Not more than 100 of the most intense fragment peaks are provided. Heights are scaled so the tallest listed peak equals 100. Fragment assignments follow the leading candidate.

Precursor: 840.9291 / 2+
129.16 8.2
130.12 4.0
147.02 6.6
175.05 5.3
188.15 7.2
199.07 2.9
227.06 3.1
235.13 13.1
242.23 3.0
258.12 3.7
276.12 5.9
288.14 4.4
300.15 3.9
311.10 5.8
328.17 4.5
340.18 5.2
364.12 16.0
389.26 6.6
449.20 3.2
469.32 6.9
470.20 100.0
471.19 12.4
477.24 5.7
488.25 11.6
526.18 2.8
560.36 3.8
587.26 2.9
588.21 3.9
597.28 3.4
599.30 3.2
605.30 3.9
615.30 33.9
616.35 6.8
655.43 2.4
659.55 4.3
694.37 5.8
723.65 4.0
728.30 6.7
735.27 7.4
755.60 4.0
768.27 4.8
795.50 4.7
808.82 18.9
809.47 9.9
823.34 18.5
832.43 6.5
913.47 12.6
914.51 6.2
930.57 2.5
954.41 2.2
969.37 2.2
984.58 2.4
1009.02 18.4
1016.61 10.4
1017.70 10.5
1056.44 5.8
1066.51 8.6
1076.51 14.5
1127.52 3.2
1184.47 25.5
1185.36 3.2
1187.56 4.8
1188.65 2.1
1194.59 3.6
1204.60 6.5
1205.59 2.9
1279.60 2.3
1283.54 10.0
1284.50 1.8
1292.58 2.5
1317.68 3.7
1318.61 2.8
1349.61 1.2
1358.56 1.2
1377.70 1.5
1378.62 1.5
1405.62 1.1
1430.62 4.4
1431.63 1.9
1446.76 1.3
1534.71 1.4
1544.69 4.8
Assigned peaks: {"y1": 147.02, "y2": 276.12, "y3": 389.26, "y5": 615.30, "y6": 728.30, "y8": 913.47, "y9": 1076.51, "y10": 1204.60, "y11": 1317.68, "y11^2": 659.55, "y12": 1446.76, "b2": 235.13, "b3": 364.12, "b4": 477.24, "b5": 605.30, "b6": 768.27, "b9": 1066.51, "b11": 1292.58, "b12": 1405.62, "b13": 1534.71, "y1-H2O": 129.16, "y2-H2O": 258.12, "y5-H2O": 597.28, "y10-NH3": 1187.56, "b5-H2O": 587.26, "b5-NH3": 588.21, "a4": 449.20, "y5 13C": 616.35, "y8 13C": 914.51, "y10-NH3 13C": 1188.65, "y10 13C": 1205.59, "y11 13C": 1318.61}
ID: M[+15.9949]SELQYGKIPELEK [99%]
Chemical formula: C74H121N17O25S
Calculated monoisotopic mass: 1679.8440 Da
Error: -0.2 ppm
Explained intensity: 35%
Backbone bonds with an ion: 10 of 13
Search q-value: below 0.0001
Order not fixed by the main ion series: M1-S2, G7-K8, P10-E11

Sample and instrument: The digestion used trypsin. Fragment spectra were generated by HCD and measured on Orbitrap Fusion. Fragment tolerance: 0.5 m/z.